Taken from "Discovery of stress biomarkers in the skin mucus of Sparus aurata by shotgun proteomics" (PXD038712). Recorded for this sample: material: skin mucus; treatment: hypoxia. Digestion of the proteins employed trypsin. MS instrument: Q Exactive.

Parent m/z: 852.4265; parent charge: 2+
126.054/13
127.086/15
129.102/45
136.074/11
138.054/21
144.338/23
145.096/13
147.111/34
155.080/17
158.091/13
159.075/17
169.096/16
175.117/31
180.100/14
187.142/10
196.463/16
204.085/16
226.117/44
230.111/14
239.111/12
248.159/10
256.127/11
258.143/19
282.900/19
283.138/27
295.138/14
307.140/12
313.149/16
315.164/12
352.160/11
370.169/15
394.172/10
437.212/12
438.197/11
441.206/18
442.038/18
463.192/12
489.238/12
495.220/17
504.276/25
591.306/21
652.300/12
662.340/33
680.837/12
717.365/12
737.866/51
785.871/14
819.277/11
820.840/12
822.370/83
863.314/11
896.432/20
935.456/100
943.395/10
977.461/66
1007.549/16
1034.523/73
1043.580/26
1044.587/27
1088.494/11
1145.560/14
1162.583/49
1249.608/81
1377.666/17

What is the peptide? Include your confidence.
TAGPQSQVLC[Carbamidomethyl]ASTVER
Match probability: 99%

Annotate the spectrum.
y8 at 935.456, y7 at 822.370, y11 at 1249.608, y9 at 1034.523, y13²⁺ at 737.866, y10 at 1162.583, internal PQ at 226.117, y6 at 662.340, y1 at 175.117, internal GPQ at 283.138, y4 at 504.276, y5 at 591.306, internal PQSQ at 441.206, internal AS at 159.075, y12 at 1377.666, b2-H2O at 155.080, internal PQS at 313.149, internal GPQS at 370.169, y10-NH3 at 1145.560, internal PQS-H2O at 295.138, b3 at 230.111, y1-NH3 at 158.091, a2 at 145.096, b7-H2O at 652.300, internal SQV at 315.164, b5-H2O at 437.212, b5-NH3 at 438.197

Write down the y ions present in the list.
y1, y4, y5, y6, y7, y8, y9, y10, y11, y12 and y13.